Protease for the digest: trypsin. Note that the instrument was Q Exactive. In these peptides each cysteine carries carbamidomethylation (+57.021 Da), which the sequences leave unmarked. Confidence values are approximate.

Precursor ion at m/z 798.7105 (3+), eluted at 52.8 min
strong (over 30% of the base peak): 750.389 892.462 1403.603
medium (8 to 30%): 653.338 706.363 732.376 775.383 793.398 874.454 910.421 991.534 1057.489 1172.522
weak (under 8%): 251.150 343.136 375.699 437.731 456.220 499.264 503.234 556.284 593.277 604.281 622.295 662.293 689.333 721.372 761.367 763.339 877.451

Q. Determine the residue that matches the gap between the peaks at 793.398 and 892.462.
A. The residue mass of valine (V) is 99.068, which matches the gap of 99.064.

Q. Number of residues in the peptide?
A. The peptide is 22 residues long.

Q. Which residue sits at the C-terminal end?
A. K, lysine.

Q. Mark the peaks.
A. 499.264 is y4 | 556.284 is y5 | 653.338 is y6 | 750.389 is y7 | 375.699 is y7 2+ | 910.421 is y8 | 1057.489 is y9 | 1172.522 is y10 | 1403.603 is y13 | 251.150 is b2 | 593.277 is b5 | 706.363 is b6 | 793.398 is b7 | 892.462 is b8 | 991.534 is b9 | 732.376 is y7-H2O | 689.333 is b6-NH3 | 775.383 is b7-H2O | 874.454 is b8-H2O | 437.731 is b8-H2O 2+ | 343.136 is int(NNN) | 456.220 is int(NNNI) | 503.234 is int(PPGHN) | 604.281 is int(PPGHNT)

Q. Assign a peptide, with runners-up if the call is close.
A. LHNNNISVVGSSDFCPPGHNTK
Posterior probability: 99%
Other candidates: -